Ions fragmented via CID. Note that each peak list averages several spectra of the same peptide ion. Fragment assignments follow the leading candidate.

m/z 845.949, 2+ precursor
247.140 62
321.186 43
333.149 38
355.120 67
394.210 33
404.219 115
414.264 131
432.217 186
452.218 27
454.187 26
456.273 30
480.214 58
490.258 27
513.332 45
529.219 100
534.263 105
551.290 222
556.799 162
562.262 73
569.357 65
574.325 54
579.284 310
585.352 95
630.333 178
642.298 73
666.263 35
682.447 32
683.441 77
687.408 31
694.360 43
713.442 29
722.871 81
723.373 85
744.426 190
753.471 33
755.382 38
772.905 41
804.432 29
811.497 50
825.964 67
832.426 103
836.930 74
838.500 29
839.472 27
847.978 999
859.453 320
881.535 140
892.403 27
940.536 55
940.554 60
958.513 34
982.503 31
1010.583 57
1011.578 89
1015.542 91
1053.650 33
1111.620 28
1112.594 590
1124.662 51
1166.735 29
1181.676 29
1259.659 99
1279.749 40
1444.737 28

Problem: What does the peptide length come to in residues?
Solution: A total of 17 residues.

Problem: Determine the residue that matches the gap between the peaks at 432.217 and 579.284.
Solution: The difference is 147.067, which corresponds to phenylalanine (F), residue mass 147.068.

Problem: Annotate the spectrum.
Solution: y4 = 404.219 | y6 +GI = 574.325 | y7 +L = 687.408 | y8 +G = 744.426 | y9 +N(+0.98) = 859.453 | y10 +V = 958.513 | y11 +G = 1015.542 | y12 +P = 1112.594 | y12^2+ = 556.799 | y13 +F = 1259.659 | y13^2+ = 630.333 | y14^2+ +Q = 694.360 | y15 +G = 1444.737 | y15^2+ = 722.871 | b2 +FV = 247.140 | b4 +GQ = 432.217 | b5 +F = 579.284 | b8 +PGV = 832.426 | b5-NH3 = 562.262 | a5 = 551.290 | a8 = 804.432 | precursor-H2O^2+ = 836.930 | int. GQF = 333.149 | y15^2+ M+1 = 723.373

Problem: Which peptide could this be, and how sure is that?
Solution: FVGQFPGVN(+0.98)GLGISAAR, 99%

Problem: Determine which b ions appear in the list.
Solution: b2, b4, b5 and b8.

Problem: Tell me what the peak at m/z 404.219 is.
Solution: The ion y4 accounts for m/z 404.219: the last 4 residues (SAAR), charge 1+.

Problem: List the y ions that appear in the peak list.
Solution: y4, y6, y7, y8, y9, y10, y11, y12, y13, y14 and y15.